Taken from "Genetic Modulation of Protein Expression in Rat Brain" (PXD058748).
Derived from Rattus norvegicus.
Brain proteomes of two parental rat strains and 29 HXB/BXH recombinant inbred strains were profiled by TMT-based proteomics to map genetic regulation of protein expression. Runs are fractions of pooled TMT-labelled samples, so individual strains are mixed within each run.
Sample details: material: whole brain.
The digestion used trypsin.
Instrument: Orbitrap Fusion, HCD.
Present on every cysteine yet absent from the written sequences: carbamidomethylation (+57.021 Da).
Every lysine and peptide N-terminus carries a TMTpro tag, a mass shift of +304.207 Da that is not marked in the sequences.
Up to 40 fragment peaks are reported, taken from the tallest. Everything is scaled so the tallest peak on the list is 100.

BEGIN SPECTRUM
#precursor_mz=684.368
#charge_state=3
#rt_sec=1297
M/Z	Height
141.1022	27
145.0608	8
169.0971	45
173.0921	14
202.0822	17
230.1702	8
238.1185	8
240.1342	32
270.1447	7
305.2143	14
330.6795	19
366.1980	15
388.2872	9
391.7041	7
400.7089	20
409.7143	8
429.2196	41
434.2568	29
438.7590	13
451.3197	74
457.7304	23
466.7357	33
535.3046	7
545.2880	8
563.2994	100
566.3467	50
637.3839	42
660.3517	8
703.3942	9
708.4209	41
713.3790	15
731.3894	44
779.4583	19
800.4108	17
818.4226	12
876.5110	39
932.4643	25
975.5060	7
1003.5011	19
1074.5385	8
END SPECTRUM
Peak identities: 141.1022 PA-CO internal; 145.0608 SG internal; 169.0971 PA internal; 173.0921 AT internal; 202.0822 SGG internal; 240.1342 PAA internal; 270.1447 ATP internal; 305.2143 whole tag; 434.2568 b1; 438.7590 y6^2; 451.3197 y1; 535.3046 a2; 545.2880 b2-H2O; 563.2994 b2; 566.3467 y2; 637.3839 y3; 660.3517 b3; 703.3942 a4; 708.4209 y4; 713.3790 b4-H2O; 731.3894 b4; 779.4583 y5; 800.4108 b5-H2O; 818.4226 b5; 876.5110 y6; 932.4643 b7; 975.5060 a8; 1003.5011 b8; 1074.5385 b9
Interpretation: EEPASGGAATPAAADK
Certainty: 0.99
Next best: none
Explained intensity: 80%
Bonds covered: 14 of 15
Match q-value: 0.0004
Source protein: Myristoylated alanine-rich C-kinase substrate (Marcks, P30009)
Protein's organism: Rattus norvegicus